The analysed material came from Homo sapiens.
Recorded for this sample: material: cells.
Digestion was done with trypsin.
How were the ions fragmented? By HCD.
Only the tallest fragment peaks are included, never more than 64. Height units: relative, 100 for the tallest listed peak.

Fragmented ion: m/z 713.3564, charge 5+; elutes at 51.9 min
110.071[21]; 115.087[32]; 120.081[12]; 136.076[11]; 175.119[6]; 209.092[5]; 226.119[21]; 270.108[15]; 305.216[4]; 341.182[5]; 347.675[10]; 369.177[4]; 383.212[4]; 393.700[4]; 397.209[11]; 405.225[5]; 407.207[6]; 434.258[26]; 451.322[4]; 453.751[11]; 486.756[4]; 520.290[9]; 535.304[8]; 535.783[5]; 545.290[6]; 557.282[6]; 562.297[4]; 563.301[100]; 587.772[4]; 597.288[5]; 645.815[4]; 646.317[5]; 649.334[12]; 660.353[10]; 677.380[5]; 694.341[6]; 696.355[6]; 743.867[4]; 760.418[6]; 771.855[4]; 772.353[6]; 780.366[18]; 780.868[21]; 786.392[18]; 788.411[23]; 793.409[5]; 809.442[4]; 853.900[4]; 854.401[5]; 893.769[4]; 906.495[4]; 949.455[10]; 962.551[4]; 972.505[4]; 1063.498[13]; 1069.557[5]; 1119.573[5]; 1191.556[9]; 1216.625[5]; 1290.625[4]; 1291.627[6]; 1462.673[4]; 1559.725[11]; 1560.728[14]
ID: (tmtpro)-EEPQPPPQHHVLYFPGDVQNYHEIMTR - confident
Calculated monoisotopic mass: 3561.7424 Da
Explained intensity: 77%
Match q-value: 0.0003
Protein: Mitochondrial protein C2orf69 (C2orf69, Q8N8R5)
Organism: Homo sapiens
Ions assigned:
110.071[21] immonium H; 115.087[32] none; 120.081[12] immonium F; 136.076[11] immonium Y; 175.119[6] y1; 209.092[5] none; 226.119[21] internal PQ; 270.108[15] internal PGD; 305.216[4] cleaved tag; 341.182[5] none; 347.675[10] none; 369.177[4] internal PGDV; 383.212[4] none; 393.700[4] y6^2+; 397.209[11] none; 405.225[5] none; 407.207[6] y3; 434.258[26] b1; 451.322[4] none; 453.751[11] none; 486.756[4] none; 520.290[9] y4; 535.304[8] a2; 535.783[5] none; 545.290[6] b2-18; 557.282[6] internal PPPQH; 562.297[4] none; 563.301[100] b2; 587.772[4] y9-17^2+; 597.288[5] internal PPQHH; 645.815[4] y10^2+; 646.317[5] y10^2+ isotope; 649.334[12] y5; 660.353[10] b3; 677.380[5] none; 694.341[6] internal PPPQHH; 696.355[6] internal PPQHHV; 743.867[4] none; 760.418[6] a4; 771.855[4] y13-17^2+; 772.353[6] y13-17^2+ isotope; 780.366[18] y13^2+; 780.868[21] y13^2+ isotope; 786.392[18] y6; 788.411[23] b4; 793.409[5] none; 809.442[4] none; 853.900[4] y14^2+; 854.401[5] y14^2+ isotope; 893.769[4] none; 906.495[4] none; 949.455[10] y7; 962.551[4] none; 972.505[4] none; 1063.498[13] y8; 1069.557[5] none; 1119.573[5] none; 1191.556[9] y9; 1216.625[5] none; 1290.625[4] y10; 1291.627[6] y10 isotope; 1462.673[4] y12; 1559.725[11] y13; 1560.728[14] y13 isotope